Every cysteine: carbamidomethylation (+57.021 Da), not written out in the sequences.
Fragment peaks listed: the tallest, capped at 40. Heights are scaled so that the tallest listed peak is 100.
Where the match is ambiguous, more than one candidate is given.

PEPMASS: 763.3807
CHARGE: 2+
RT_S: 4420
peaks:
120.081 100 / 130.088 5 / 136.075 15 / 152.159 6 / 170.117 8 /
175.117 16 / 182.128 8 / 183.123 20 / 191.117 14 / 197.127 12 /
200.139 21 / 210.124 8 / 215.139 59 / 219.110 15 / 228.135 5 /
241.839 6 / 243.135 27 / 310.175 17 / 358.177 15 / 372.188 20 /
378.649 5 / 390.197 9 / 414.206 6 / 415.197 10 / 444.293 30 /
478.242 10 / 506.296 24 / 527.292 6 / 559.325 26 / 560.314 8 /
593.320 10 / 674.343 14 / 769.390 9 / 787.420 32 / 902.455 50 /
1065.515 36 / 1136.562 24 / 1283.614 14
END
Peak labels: 120.081 is imm. F, 136.075 is imm. Y, 175.117 is y1, 191.117 is FA-CO internal, 215.139 is a2, 219.110 is FA internal, 243.135 is b2, 372.188 is b3-H2O, 390.197 is b3, 444.293 is y4, 559.325 is y5, 674.343 is y6, 787.420 is y7, 902.455 is y8, 1065.515 is y9, 1136.562 is y10, 1283.614 is y11
Interpretation: EIFAYDLDDVAVR, probability 99%
Matched intensity: 69% | Bonds covered: 9 of 12 | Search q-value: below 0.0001 | Protein match: Ribosomal protein L11 methyltransferase (prmA, Q04J12) | Observed mass: 1524.747 Da | Order not shown by the fragments: E1-I2, V10-V12

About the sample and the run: The study's record names Streptococcus pneumoniae TIGR4 and Streptococcus pneumoniae D39. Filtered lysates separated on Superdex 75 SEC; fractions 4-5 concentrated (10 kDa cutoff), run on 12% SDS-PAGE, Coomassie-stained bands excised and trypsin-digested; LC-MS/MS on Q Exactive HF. Experimental condition: strain: D39; genotype: wild type; material: cell lysate; extract: size-exclusion fractions 4-5, >10 kDa, SDS-PAGE band. For digestion, trypsin was used. Instrument used: Q Exactive HF.